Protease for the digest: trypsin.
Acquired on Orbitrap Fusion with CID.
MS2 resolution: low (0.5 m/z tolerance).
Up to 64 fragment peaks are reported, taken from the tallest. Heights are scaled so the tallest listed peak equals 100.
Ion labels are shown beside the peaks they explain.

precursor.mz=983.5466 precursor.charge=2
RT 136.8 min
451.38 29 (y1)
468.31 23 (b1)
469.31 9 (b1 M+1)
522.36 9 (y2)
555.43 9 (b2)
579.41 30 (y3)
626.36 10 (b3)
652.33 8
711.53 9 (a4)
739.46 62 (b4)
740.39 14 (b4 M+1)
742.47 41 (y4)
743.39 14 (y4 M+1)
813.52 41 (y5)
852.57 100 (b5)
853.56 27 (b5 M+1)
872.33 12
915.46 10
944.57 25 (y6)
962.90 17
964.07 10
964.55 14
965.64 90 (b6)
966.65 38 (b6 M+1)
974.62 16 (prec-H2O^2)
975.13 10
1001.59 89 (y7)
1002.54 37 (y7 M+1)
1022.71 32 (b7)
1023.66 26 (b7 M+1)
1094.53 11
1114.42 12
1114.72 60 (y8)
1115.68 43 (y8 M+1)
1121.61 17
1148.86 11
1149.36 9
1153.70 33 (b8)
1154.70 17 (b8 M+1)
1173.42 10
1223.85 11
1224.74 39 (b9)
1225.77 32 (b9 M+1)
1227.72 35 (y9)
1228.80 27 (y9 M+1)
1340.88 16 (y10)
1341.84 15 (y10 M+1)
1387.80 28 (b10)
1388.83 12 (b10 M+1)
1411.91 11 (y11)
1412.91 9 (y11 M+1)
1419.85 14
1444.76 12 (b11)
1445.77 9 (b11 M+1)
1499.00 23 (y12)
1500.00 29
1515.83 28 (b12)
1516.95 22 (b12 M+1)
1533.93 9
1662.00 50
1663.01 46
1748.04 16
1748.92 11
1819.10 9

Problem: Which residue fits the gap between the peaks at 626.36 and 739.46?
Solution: The peaks are 113.10 apart, matching leucine or isoleucine (L/I) with residue mass 113.08.

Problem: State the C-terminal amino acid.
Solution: K, that is, lysine.

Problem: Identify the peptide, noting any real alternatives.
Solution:
#1 [iTRAQ8plex]-YSALILGMAYGAK[iTRAQ8plex] 0.99

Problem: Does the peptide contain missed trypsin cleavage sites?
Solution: Zero.